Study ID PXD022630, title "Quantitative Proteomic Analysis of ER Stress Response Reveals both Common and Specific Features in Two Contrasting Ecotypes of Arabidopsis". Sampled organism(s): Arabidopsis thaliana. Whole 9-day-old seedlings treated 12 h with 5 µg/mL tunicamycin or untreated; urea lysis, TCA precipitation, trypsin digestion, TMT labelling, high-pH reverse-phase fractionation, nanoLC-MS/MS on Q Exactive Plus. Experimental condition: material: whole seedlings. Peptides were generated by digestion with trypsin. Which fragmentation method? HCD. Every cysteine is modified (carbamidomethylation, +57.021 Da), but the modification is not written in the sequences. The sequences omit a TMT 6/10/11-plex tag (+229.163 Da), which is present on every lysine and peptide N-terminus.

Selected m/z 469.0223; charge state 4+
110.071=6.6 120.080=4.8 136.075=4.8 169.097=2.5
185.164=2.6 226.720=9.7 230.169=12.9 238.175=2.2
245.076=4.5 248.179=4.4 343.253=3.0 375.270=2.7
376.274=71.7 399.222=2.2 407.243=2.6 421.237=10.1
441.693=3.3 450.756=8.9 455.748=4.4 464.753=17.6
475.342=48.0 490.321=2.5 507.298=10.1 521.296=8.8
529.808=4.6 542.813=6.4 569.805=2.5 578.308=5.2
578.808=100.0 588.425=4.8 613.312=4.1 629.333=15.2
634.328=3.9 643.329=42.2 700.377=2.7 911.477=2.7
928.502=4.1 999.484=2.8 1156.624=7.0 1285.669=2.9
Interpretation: ARPSAESLDELVK
Match confidence: 99%
Modified residues: only the fixed ones
Chemical formula: C76[13C]8H143N19[15N]2O26
Calculated monoisotopic mass: 1872.0722 Da
Mass error: -6.5 ppm
Backbone bonds with an ion: 7 of 12
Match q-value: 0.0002
Observed mass: 1872.060 Da
Peak annotations:
376.274: y_1 +K
475.342: y_2 +V
238.175: y_2^2+
588.425: y_3 +L
421.237: b_6^2+
928.502: b_7 +S
464.753: b_7^2+
521.296: b_8^2+ +L
578.808: b_9^2+ +D
643.329: b_10^2+ +E
700.377: y_11-NH3^2+
911.477: b_7-NH3
455.748: b_7-H2O^2+
569.805: b_9-H2O^2+
634.328: b_10-H2O^2+
245.076: int(DE)
230.169: intact tag